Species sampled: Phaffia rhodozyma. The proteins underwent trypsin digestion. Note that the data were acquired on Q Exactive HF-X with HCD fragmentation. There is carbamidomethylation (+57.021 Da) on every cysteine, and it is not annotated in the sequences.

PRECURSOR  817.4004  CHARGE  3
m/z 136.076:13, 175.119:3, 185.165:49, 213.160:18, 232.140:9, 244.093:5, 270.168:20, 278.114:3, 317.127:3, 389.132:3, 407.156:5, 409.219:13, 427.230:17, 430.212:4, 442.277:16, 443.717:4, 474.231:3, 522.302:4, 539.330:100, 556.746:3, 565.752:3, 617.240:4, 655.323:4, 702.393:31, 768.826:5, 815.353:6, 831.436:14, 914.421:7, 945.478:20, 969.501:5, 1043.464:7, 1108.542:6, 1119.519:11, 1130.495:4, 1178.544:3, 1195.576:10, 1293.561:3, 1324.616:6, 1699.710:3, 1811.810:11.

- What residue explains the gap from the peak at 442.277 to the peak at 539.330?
  Observed 97.053, residue mass 97.053, matched to proline (P).

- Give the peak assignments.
  136.08 immonium Y
175.12 y_1
185.17 a_2
213.16 b_2
232.14 y_2
244.09 internal NE
270.17 y_5 2+
278.11 internal YN
389.13 internal PMC
407.16 internal YNE
409.22 internal PSK[GG]-H2O
427.23 internal PSK[GG]
442.28 y_4
522.30 y_5-NH3
539.33 y_5
617.24 internal PMCVE
655.32 internal PSK[GG]PM
702.39 y_6
815.35 internal PSK[GG]PMC
831.44 y_7
945.48 y_8
1108.54 y_9
1119.52 y_18 2+
1178.54 y_10-NH3
1195.58 y_10
1324.62 y_11
1811.81 y_15

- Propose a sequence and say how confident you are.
  LVPSK[GG]PMCVESYNEYPPLGR, 99%

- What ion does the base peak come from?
  It is y_5 at m/z 539.330: the last 5 residues (PPLGR), charge 1+.